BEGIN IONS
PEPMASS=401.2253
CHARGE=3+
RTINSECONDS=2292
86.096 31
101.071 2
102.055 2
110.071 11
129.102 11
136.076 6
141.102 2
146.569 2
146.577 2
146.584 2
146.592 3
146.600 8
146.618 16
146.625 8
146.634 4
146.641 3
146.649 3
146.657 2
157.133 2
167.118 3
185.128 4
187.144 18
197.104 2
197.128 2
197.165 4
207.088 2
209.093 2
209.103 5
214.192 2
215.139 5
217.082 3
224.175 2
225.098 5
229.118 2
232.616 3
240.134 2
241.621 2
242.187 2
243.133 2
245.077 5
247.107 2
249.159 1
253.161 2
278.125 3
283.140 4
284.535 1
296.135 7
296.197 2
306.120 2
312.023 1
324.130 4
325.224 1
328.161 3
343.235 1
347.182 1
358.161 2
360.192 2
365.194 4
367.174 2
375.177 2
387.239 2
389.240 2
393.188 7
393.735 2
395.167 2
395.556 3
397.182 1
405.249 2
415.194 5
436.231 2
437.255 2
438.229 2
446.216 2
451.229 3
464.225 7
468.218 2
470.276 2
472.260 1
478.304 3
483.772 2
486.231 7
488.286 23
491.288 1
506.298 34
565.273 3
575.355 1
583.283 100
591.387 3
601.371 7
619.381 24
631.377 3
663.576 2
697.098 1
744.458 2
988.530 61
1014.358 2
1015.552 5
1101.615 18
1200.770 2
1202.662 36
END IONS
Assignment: KLYTLPASHAT, probability 99%
Modified residues: none
Calculated monoisotopic mass: 1200.6503 Da
Error: +3.2 ppm
Intensity explained: 54%
Backbone bonds with an ion: 7 of 10
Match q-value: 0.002
Source protein: Tuberin (TSC2, P49815)
Location: 574-584
Precursor neutral mass: 1200.654 Da
Peak labels:
* 86.096 = immonium L/I
* 102.055 = y(1)-H2O
* 110.071 = immonium H
* 136.076 = immonium Y
* 187.144 = int(TL-CO)
* 197.104 = int(SH-CO)
* 197.128 = int(TL-H2O)
* 207.088 = int(SH-H2O)
* 209.103 = int(HA)
* 214.192 = a(2)
* 215.139 = int(TL)
* 224.175 = b(2)-H2O
* 225.098 = int(SH)
* 242.187 = b(2)
* 278.125 = int(ASH-H2O)
* 283.140 = y(6)-H2O 2+
* 296.135 = int(ASH)
* 328.161 = y(3)
* 367.174 = int(ASHA)
* 387.239 = b(3)-H2O
* 393.188 = int(PASH)
* 397.182 = y(4)-H2O
* 405.249 = b(3)
* 415.194 = y(4)
* 464.225 = int(PASHA)
* 468.218 = y(5)-H2O
* 478.304 = a(4)
* 486.231 = y(5)
* 488.286 = b(4)-H2O
* 491.288 = int(LYTL)
* 506.298 = b(4)
* 565.273 = y(6)-H2O
* 583.283 = y(6)
* 591.387 = a(5)
* 601.371 = b(5)-H2O
* 619.381 = b(5)

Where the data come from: The sample originates from Homo sapiens. Conditions of this sample: run type: fraction series; strain: SK-N-MC expressing HLA-A*02:01; material: cells; health: Ewing sarcoma; treatment: untreated; extract: HLA class I peptides (bb7.2 immunoprecipitation); fraction: 5. Protease digestion: not performed. The mass spectrometer used for acquisition was Orbitrap Fusion.